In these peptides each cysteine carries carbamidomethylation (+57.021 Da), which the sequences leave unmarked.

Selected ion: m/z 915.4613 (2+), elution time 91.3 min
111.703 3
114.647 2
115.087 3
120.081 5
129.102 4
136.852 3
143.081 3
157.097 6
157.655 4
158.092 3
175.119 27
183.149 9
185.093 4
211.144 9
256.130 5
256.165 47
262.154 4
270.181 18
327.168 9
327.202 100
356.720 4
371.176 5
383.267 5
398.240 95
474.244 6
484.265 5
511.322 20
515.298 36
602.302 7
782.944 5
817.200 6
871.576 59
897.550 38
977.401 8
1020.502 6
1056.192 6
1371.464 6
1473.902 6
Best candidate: [+43.0058]-VIAALLQTMEDQGNQR - 90%
Precursor error: -1.1 ppm | Intensity explained: 54% | Bond coverage: 9 of 15 | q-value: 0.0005 | Organism: Homo sapiens
Ion assignments: 327.202 b3+, 398.240 b4+, 256.165 b2+, 175.119 y1+, 511.322 b5+, 977.401 y8+, 602.302 y5+, 474.244 y4+, 158.092 y1-NH3+, 143.081 b1+, 115.087 a1+

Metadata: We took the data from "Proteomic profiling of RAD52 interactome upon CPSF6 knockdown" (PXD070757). The material is from Homo sapiens. Conditions of this sample: strain: HEK293T; material: cells; genotype: control shRNA; extract: anti-FLAG immunoprecipitation. Digestion: trypsin. Setup: Q Exactive, HCD.